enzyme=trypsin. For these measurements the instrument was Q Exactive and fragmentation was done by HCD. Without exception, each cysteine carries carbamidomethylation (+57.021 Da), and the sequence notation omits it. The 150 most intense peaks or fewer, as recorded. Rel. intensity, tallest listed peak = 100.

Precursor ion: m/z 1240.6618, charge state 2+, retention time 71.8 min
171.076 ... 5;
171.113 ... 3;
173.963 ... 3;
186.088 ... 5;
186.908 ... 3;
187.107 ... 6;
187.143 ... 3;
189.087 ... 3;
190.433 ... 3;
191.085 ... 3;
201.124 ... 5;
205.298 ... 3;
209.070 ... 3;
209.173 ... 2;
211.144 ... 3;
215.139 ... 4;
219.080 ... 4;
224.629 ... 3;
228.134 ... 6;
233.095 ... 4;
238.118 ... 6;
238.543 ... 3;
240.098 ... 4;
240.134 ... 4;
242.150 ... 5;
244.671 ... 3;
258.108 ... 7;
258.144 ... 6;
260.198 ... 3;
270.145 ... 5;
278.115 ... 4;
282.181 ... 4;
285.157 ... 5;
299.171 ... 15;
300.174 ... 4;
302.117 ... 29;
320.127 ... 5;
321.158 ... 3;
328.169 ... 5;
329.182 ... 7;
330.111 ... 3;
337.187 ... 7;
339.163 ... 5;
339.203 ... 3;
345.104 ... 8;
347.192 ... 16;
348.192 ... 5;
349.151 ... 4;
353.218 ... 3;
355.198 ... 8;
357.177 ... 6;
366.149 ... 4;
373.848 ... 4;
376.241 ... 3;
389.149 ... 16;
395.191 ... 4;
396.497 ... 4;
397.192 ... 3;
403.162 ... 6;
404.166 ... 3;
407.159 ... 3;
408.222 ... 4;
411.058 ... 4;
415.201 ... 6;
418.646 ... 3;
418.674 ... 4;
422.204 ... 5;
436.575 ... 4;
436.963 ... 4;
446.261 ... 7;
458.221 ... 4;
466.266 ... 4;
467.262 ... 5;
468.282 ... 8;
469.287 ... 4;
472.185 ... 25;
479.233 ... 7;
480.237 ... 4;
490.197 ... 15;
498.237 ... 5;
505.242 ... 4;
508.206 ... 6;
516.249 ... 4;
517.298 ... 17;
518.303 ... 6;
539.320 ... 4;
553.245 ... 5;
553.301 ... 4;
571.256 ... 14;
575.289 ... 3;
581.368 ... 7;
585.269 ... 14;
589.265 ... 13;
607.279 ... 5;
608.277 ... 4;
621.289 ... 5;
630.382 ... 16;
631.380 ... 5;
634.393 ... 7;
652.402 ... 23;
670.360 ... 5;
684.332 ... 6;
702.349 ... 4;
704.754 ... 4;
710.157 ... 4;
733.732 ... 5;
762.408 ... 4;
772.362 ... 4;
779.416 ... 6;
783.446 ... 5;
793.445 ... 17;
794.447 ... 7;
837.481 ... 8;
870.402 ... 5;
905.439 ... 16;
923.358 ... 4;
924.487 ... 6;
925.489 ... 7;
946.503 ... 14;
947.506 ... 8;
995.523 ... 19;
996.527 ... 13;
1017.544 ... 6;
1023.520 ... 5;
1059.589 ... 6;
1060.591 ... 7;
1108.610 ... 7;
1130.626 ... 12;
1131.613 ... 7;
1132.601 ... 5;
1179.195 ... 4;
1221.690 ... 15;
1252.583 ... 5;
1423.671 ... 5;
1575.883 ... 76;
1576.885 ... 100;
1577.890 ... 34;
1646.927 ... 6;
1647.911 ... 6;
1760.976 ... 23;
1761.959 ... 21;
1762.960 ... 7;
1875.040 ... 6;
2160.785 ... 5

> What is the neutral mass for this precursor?
Take the m/z, subtract 1.00728, multiply what remains by 2, and you get 2479.309 Da.

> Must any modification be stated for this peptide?
No, none to report.

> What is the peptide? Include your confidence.
- VSTSMTINAPASVLLAMYIAVAEK	99%

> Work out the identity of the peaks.
- 347.192: y3
- 446.261: y4
- 517.298: y5
- 630.382: y6
- 793.445: y7
- 924.487: y8
- 995.523: y9
- 1108.610: y10
- 1221.690: y11
- 1575.883: y15
- 1646.927: y16
- 1760.976: y17
- 187.107: b2
- 607.279: b6
- 905.439: b9
- 258.144: y2-H2O
- 329.182: y3-H2O
- 270.145: b3-H2O
- 357.177: b4-H2O
- 589.265: b6-H2O
- 702.349: b7-H2O
- 240.134: int. APA
- 242.150: int. AVA
- 299.171: int. INA
- 302.117: int. TSM-H2O
- 320.127: int. TSM
- 348.192: int. YIA
- 355.198: int. PASV
- 366.149: int. AMY
- 407.159: int. STSM
- 468.282: int. PASVL
- 479.233: int. LAMY
- 581.368: int. PASVLL
- 300.174: int. INA isotope
- 469.287: int. PASVL isotope
- 480.237: int. LAMY isotope
- 518.303: y5 isotope
- 608.277: b6 isotope
- 631.380: y6 isotope
- 794.447: y7 isotope
- 925.489: y8 isotope
- 996.527: y9 isotope
- 1576.885: y15 isotope
- 1577.890: y15 2nd isotope

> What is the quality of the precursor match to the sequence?
We calculate m/z 1240.6606, so the error is +1.0 ppm.

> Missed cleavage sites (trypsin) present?
Missed cleavages: none.